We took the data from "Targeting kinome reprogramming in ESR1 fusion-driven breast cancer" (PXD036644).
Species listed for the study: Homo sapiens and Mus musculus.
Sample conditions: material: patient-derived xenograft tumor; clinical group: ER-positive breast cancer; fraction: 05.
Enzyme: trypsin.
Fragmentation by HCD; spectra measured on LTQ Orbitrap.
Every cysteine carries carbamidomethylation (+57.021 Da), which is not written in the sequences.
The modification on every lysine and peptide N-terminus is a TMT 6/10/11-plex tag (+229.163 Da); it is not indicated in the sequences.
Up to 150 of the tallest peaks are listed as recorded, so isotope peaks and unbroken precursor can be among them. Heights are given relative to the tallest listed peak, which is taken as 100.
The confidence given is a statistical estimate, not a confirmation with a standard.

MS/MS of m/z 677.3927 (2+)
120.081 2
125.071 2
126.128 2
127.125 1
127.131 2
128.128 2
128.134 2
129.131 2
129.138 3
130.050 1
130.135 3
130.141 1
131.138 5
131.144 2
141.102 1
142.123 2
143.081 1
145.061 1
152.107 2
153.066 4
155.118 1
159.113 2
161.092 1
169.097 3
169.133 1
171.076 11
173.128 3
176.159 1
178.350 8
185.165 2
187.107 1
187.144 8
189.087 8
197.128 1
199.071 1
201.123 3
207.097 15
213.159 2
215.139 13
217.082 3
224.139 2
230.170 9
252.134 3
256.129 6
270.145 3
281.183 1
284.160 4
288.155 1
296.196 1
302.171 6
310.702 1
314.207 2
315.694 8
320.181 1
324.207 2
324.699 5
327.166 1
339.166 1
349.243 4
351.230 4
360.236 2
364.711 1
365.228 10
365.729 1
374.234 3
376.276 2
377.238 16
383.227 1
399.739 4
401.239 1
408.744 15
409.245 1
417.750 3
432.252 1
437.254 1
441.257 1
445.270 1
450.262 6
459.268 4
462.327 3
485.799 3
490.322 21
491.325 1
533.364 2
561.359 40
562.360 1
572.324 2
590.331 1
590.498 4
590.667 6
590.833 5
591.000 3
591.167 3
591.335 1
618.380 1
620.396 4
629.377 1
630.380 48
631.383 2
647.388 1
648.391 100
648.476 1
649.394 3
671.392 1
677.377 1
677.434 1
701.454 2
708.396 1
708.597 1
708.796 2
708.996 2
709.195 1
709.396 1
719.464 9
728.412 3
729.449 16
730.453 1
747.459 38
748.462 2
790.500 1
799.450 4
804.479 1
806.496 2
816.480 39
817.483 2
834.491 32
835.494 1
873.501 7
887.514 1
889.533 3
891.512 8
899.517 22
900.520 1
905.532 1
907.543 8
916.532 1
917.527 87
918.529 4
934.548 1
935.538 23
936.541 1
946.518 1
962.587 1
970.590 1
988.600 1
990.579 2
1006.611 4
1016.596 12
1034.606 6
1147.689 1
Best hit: FLASVSTVLTS
How sure: 0.50
Lower-ranked matches: FIASVSTVLTS - 0.50
I/L variants: identical fragment masses.
Labelled peaks under the best match:
* 207.10 = y2
* 320.18 = y3
* 377.24 = b1
* 490.32 = b2
* 561.36 = b3
* 648.39 = b4
* 747.46 = b5
* 834.49 = b6
* 935.54 = b7
* 1034.61 = b8
* 1147.69 = b9
* 189.09 = y2-H2O
* 302.17 = y3-H2O
* 401.24 = y4-H2O
* 630.38 = b4-H2O
* 729.45 = b5-H2O
* 816.48 = b6-H2O
* 917.53 = b7-H2O
* 1016.60 = b8-H2O
* 349.24 = a1
* 462.33 = a2
* 533.36 = a3
* 620.40 = a4
* 719.46 = a5
* 806.50 = a6
* 907.54 = a7
* 1006.61 = a8
* 159.11 = internal SV-CO
* 169.10 = internal SV-H2O
* 173.13 = internal TV-CO
* 185.17 = internal VL-CO
* 187.11 = internal SV
* 187.14 = internal LT-CO
* 197.13 = internal LT-H2O
* 201.12 = internal TV
* 213.16 = internal VL
* 215.14 = internal LT
* 270.15 = internal VST-H2O
* 288.16 = internal VST
* 296.20 = internal TVL-H2O
* 314.21 = internal TVL
* 120.08 = imm F
* 230.17 = cleaved tag
* 126.13 = reporter
* 127.13 = reporter
* 127.13 = reporter
* 128.13 = reporter
* 128.13 = reporter
* 129.13 = reporter
* 129.14 = reporter
* 130.14 = reporter
* 130.14 = reporter
* 131.14 = reporter
* 131.14 = reporter
* 491.33 = b2 13C
* 562.36 = b3 13C
* 631.38 = b4-H2O 13C
* 649.39 = b4 13C
* 730.45 = b5-H2O 13C
* 748.46 = b5 13C
* 817.48 = b6-H2O 13C
* 835.49 = b6 13C
* 918.53 = b7-H2O 13C
* 936.54 = b7 13C